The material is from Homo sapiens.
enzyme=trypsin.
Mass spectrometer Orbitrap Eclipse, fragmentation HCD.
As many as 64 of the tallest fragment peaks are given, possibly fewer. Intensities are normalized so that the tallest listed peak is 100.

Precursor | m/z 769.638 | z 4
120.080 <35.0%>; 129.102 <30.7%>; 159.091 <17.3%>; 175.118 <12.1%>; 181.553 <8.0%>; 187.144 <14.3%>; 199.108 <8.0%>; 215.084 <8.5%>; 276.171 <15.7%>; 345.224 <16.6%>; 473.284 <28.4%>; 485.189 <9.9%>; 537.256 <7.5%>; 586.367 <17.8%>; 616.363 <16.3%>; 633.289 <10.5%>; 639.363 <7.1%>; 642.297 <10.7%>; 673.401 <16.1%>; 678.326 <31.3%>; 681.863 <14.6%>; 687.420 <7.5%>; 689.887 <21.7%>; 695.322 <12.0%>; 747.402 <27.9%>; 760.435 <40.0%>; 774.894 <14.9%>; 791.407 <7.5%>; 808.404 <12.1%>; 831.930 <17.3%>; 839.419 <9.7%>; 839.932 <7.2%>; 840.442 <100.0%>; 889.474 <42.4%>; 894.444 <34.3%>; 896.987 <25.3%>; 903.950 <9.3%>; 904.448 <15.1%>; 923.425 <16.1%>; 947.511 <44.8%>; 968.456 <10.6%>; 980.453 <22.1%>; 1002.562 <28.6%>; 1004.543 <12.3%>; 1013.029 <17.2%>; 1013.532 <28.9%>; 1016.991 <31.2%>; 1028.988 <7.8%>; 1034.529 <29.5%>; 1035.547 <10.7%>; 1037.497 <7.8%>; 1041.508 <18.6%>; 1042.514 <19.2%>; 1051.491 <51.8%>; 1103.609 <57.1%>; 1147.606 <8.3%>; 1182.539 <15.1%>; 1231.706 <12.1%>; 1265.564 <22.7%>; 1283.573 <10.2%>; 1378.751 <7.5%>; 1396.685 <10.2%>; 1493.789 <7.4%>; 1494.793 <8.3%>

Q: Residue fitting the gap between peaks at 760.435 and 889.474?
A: The spacing comes out at 129.039. That corresponds to glutamate (E), residue mass 129.043.

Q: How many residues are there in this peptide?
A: Length: 27 residues.

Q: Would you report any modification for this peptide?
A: Yes, as follows: carbamidomethylation on C3.

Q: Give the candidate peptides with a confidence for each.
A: KFC(+57.02)TTGIDGAMTIWDFKTLESSIQGLR
Probability correct: 99%

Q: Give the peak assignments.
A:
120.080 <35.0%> [imm(F)]; 129.102 <30.7%> [n/a]; 159.091 <17.3%> [imm(W)]; 175.118 <12.1%> [y1]; 181.553 <8.0%> [n/a]; 187.144 <14.3%> [n/a]; 199.108 <8.0%> [n/a]; 215.084 <8.5%> [n/a]; 276.171 <15.7%> [b2]; 345.224 <16.6%> [y3]; 473.284 <28.4%> [y4]; 485.189 <9.9%> [n/a]; 537.256 <7.5%> [b4]; 586.367 <17.8%> [y5]; 616.363 <16.3%> [y11++]; 633.289 <10.5%> [b12-H2O++]; 639.363 <7.1%> [n/a]; 642.297 <10.7%> [b12++]; 673.401 <16.1%> [y6]; 678.326 <31.3%> [n/a]; 681.863 <14.6%> [n/a]; 687.420 <7.5%> [n/a]; 689.887 <21.7%> [y12++]; 695.322 <12.0%> [b6]; 747.402 <27.9%> [y13++]; 760.435 <40.0%> [y7]; 774.894 <14.9%> [n/a]; 791.407 <7.5%> [n/a]; 808.404 <12.1%> [b7]; 831.930 <17.3%> [y14-NH3++]; 839.419 <9.7%> [n/a]; 839.932 <7.2%> [n/a]; 840.442 <100.0%> [y14++]; 889.474 <42.4%> [y8]; 894.444 <34.3%> [n/a]; 896.987 <25.3%> [y15++]; 903.950 <9.3%> [n/a]; 904.448 <15.1%> [n/a]; 923.425 <16.1%> [b8]; 947.511 <44.8%> [y16++]; 968.456 <10.6%> [n/a]; 980.453 <22.1%> [b9]; 1002.562 <28.6%> [y9]; 1004.543 <12.3%> [n/a]; 1013.029 <17.2%> [y17++]; 1013.532 <28.9%> [y17++ 13C]; 1016.991 <31.2%> [n/a]; 1028.988 <7.8%> [b18-NH3++]; 1034.529 <29.5%> [n/a]; 1035.547 <10.7%> [n/a]; 1037.497 <7.8%> [b18++]; 1041.508 <18.6%> [n/a]; 1042.514 <19.2%> [n/a]; 1051.491 <51.8%> [b10]; 1103.609 <57.1%> [y10]; 1147.606 <8.3%> [n/a]; 1182.539 <15.1%> [b11]; 1231.706 <12.1%> [y11]; 1265.564 <22.7%> [b12-H2O]; 1283.573 <10.2%> [b12]; 1378.751 <7.5%> [y12]; 1396.685 <10.2%> [b13]; 1493.789 <7.4%> [y13]; 1494.793 <8.3%> [y13 13C]
Apparently also in the isolation window: KIMTGSFEFPEEEWSQISEMAKDVVR/4 at m/z 769.12, with y6 687.420, b8 894.444, y9 1034.529, b9 1041.508